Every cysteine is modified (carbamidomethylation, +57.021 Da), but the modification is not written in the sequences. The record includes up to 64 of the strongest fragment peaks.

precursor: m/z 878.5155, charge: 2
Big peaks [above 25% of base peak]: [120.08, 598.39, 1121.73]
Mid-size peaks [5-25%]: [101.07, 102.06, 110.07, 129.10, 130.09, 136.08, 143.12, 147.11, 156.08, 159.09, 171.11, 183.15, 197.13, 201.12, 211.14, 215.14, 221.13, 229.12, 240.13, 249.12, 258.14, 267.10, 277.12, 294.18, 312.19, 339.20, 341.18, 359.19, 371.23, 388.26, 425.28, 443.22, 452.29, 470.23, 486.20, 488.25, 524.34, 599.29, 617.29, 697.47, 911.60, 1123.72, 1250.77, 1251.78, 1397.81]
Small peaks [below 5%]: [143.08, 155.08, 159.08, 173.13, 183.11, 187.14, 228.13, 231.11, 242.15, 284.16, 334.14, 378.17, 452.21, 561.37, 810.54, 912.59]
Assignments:
147.11 y1
388.26 y3
598.39 y5
697.47 y6
810.54 y7
1121.73 y10
561.37 y10(2+)
1250.77 y11
258.14 b3
359.19 b4
129.10 y1-H2O
130.09 y1-NH3
371.23 y3-NH3
240.13 b3-H2O
341.18 b4-H2O
488.25 b5-H2O
617.29 b6-H2O
173.13 internal SL-CO
183.11 internal SL-H2O
183.15 internal PL-CO
187.14 internal LT-CO
197.13 internal VP
201.12 internal SL
211.14 internal PL
215.14 internal LT
221.13 internal TF-CO
231.11 internal TF-H2O
242.15 internal IQ
249.12 internal TF
277.12 internal FE
294.18 internal PLT-H2O
312.19 internal PLT
339.20 internal PIQ
378.17 internal TFE
425.28 internal PLTL
452.29 internal PIQL
524.34 internal PLTLV
101.07 imm(Q)
102.06 imm(E)
120.08 imm(F)
1251.78 y11 isotope
Suggested sequence: GSLTFEPLTLVPIQLK
Confidence: 99%
Modifications: none | Calculated monoisotopic mass: 1755.0182 Da | Precursor mass error: -1.0 ppm | Share of listed intensity explained: 77% | Bonds covered: 9 of 15 | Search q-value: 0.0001 | Source protein: Xaa-Pro aminopeptidase 1 (xpnpep1, A0A286Y8E9) | Position in protein: 560-575 | Protein's organism: Danio rerio | Observed mass: 1755.016 Da | Stretches of unproven order: G1-L3, P7-T9, P12-I13, Q14-L15

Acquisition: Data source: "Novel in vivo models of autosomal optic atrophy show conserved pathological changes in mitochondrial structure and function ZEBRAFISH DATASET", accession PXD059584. The sample material stems from Danio rerio. Recorded for this sample: material: larval heads. The digestion used trypsin. Note that the instrument was Q Exactive. Where isotope peaks gave a fragment's charge, it was converted to its singly charged m/z.